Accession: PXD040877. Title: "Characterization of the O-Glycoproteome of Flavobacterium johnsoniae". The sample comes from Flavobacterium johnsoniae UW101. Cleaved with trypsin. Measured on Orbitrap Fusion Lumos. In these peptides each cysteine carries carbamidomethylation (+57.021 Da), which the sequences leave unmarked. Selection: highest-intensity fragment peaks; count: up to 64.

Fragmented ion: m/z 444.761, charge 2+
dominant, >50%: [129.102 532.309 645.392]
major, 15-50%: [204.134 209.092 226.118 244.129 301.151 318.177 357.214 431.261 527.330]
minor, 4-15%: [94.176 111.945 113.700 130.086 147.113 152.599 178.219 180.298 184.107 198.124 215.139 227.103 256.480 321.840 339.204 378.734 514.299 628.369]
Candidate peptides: {"DKLTLNGK": "confident"}
PTMs: none; Formula: C38H69N11O13; Calculated mass: 887.5076 Da; Explained intensity: 80%; Bonds covered: 6 of 7; From protein: Uncharacterized protein (Fjoh_3246, A5FEV3); Protein positions: 2205-2212; Protein's organism: Flavobacterium johnsoniae
What each peak is:
- y1, 147.113
- y2, 204.134
- y3, 318.177
- y4, 431.261
- y5, 532.309
- y6, 645.392
- b2, 244.129
- b3, 357.214
- y1-H2O, 129.102
- y1-NH3, 130.086
- y3-NH3, 301.151
- y5-H2O, 514.299
- y6-NH3, 628.369
- y7-NH3++, 378.734
- b2-H2O, 226.118
- b2-NH3, 227.103
- b3-H2O, 339.204
- internal LT, 215.139